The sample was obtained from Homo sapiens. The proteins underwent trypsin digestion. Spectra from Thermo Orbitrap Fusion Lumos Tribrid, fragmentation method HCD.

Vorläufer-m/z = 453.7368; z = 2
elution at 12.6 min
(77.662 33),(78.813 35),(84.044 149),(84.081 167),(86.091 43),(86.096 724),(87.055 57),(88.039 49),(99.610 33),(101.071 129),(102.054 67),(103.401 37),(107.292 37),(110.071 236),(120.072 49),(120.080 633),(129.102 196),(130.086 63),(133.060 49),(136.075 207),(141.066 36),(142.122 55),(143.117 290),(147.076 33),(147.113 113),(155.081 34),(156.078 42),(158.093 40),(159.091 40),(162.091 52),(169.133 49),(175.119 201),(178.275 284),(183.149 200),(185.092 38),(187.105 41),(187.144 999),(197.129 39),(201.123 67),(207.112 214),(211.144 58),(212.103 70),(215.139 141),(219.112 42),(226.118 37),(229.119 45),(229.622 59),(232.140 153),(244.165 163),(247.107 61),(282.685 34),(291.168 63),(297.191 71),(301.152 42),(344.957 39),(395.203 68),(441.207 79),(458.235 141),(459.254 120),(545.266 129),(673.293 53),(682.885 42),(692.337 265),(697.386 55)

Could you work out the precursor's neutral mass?
905.459 Da, obtained as 2 × (m/z − 1.00728).

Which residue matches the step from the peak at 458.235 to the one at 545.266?
Spacing 87.031 -> serine (S), residue mass 87.032.

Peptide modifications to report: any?
Modifications to report: none.

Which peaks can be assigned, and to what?
y(1) +R (175.119), y(2) +G (232.140), y(4) +PE (458.235), y(4)(2+) (229.622), y(5) +S (545.266), y(6) +F (692.337), b(2) +TI (215.139), y(1)-17 (158.093), y(4)-17 (441.207), b(2)-18 (197.129), a(2) (187.144), int SP (185.092), imm. E-18 (84.044), imm. L/I (86.096), imm. E (102.054), imm. F (120.080)

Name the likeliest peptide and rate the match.
TIFSPEGR
Confidence: almost certain
Also possible: nothing close